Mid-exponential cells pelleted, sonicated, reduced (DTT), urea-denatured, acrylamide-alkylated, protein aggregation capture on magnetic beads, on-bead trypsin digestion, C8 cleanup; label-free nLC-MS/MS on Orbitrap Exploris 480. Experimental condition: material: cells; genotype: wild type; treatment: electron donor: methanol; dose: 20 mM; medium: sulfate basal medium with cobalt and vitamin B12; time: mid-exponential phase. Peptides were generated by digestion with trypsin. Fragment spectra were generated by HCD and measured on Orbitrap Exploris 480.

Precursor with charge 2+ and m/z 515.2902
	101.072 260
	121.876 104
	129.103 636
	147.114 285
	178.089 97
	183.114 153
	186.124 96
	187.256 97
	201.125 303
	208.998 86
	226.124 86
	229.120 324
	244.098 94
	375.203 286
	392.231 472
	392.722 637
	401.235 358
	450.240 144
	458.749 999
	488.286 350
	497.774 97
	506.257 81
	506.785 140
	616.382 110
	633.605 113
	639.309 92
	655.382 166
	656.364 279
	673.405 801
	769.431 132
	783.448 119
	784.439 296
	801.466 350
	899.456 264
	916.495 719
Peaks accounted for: y1 +K = 147.114, y3 +NN = 375.203, y4 +L = 488.286, y5 +K = 616.382, y6 +G = 673.405, y7 +Q = 801.466, y7++ = 401.235, y8 +D = 916.495, y8++ = 458.749, b2 +ID = 229.120, b6 = 655.382, b7 +N = 769.431, y1-H2O = 129.103, y7-NH3 = 784.439, y7-NH3++ = 392.722, y8-NH3 = 899.456, y8-NH3++ = 450.240, a2 = 201.125, precursor-NH3++ = 506.785, int(GK) = 186.124, imm. Q = 101.072
Peptide call: IDQGKLNNK [0.99]
Chemical formula: C43H76N14O15
Calculated mass: 1028.5615 Da
Share of listed intensity explained: 80%
Bond coverage: 8 of 8
Protein: SPOR domain-containing protein (C3Y92_11085, A0A4P6HKQ4)
Position in protein: 217-225